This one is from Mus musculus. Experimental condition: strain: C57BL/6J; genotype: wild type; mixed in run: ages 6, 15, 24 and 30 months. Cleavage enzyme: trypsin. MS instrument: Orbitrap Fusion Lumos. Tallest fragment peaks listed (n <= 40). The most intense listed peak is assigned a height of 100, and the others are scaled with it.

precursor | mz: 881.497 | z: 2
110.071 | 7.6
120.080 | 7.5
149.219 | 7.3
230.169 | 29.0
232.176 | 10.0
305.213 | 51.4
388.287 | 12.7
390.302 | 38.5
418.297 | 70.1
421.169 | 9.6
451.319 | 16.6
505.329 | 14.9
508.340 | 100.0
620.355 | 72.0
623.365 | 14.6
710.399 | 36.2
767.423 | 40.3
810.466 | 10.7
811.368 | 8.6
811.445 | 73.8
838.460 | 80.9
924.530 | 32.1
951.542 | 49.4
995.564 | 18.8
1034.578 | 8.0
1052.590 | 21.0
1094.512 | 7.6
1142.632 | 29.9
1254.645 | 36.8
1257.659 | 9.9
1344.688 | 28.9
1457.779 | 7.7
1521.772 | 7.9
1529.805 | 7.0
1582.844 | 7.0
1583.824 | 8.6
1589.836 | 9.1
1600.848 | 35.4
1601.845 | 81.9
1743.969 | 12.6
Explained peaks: 451.319 y1, 508.340 y2, 623.365 y3, 710.399 y4, 811.445 y5, 924.530 y6, 995.564 y7, 1142.632 y8, 1257.659 y9, 1344.688 y10, 418.297 b1, 505.329 b2, 620.355 b3, 767.423 b4, 838.460 b5, 951.542 b6, 1052.590 b7, 1254.645 b9, 1034.578 b7-H2O, 390.302 a1, 810.466 a5, 421.169 internal-SDFA, 120.080 imm(F), 305.213 cleaved tag
Interpretation: (+304.21)-ISDFAITSDGK(+304.21)
Estimated confidence: 99%
PTMs: a TMTpro tag on the N-terminus and a TMTpro tag on K11 | Formula: C66[13C]14H130N14[15N]4O25 | Monoisotopic mass: 1760.9806 Da | Intensity explained: 77% | Backbone bonds with an ion: 10 of 10 | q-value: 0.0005 | Neutral mass: 1760.979 Da | Order not shown by the fragments: none